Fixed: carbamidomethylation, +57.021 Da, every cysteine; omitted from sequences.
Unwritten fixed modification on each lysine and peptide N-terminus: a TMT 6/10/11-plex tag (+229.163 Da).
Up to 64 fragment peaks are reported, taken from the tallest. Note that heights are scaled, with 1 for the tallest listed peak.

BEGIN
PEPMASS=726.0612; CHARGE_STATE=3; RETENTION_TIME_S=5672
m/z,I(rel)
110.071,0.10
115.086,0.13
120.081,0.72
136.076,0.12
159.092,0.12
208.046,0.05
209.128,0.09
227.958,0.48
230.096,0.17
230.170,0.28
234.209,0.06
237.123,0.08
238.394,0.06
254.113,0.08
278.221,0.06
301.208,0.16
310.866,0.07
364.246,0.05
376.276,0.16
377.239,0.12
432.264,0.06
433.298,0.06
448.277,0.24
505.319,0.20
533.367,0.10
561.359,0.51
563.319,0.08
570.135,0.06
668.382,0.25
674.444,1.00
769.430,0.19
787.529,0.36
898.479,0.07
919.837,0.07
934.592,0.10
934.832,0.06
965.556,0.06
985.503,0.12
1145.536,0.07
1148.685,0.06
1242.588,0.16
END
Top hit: AFILLFPCSETYEK, secure
PTMs: only the fixed ones
Calculated mass: 2175.1692 Da
Intensity explained: 68%
Backbone bonds with an ion: 13 of 13
Protein: Ubiquitin carboxyl-terminal hydrolase (Uch, P35122)
Location: 49-62
Species: Drosophila melanogaster
Neutral mass: 2175.162 Da
Order not shown by the fragments: none
Peak identities: 376.276 -> y1; 505.319 -> y2; 668.382 -> y3; 769.430 -> y4; 898.479 -> y5; 985.503 -> y6; 1145.536 -> y7; 1242.588 -> y8; 301.208 -> b1; 448.277 -> b2; 561.359 -> b3; 674.444 -> b4; 787.529 -> b5; 934.592 -> b6; 533.367 -> a3; 120.081 -> imm(F); 136.076 -> imm(Y); 230.170 -> intact tag

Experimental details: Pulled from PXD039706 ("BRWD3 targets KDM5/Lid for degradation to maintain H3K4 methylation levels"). Sampled organism(s): Drosophila melanogaster. Recorded for this sample: material: embryos; time: 18-24 h after egg laying; extract: anti-HA immunoprecipitation; mixed conditions: BRWD3-HA IP and Oregon-R control IP, 3 replicates each. The protein sample was treated with trypsin for digestion. Acquired on Orbitrap Fusion with HCD.